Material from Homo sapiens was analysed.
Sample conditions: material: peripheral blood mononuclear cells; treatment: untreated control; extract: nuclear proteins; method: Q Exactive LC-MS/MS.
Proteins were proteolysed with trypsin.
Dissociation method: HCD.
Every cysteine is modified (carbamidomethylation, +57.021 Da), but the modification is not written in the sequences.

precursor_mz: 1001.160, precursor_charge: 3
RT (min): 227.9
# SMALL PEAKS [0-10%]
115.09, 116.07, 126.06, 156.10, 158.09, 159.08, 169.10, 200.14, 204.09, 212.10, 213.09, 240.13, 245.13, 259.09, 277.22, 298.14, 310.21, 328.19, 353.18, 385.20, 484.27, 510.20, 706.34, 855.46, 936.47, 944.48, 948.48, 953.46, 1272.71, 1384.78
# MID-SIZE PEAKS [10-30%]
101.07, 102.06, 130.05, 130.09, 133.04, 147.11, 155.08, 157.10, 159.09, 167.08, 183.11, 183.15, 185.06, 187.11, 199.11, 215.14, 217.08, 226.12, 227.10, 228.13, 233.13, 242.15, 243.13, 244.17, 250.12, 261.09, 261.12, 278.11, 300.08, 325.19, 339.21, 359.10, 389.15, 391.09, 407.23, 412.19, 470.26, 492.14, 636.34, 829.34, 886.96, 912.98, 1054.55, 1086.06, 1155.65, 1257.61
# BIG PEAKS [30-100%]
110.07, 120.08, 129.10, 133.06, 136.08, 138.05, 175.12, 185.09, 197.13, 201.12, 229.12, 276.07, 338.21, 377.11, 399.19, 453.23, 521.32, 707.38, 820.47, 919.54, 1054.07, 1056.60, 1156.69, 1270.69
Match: Q[+0.9840]LLDCDTPSVDLEMIDVHVLADAFKR 0.55 or QLLDCDTPSVDLEMIDVHVLADAFKR isolated at M+1 0.30
A deamidated peptide is hard to tell from a heavier isotope of the unmodified one.
Observed mass: 3000.458 Da
Ion assignments (best match):
a_1	102.06
imm. H	110.07
imm. F	120.08
imm. C(cam)	133.04
y_1-NH3	158.09
y_1	175.12
a_2	215.14
b_2	243.13
internal VDL	328.19
b_3-H2O	338.21
internal CDT-H2O	359.10
internal CDT	377.11
internal LDC	389.15
internal DCD	391.09
internal PSVD	399.19
b_4-H2O	453.23
internal DCDT	492.14
y_4	521.32
y_5	636.34
y_6	707.38
y_7	820.47
b_7-H2O	829.34
y_8	919.54
y_16²⁺	936.47
y_9	1056.60
y_10	1155.65
y_22-NH3²⁺	1257.61
y_11	1270.69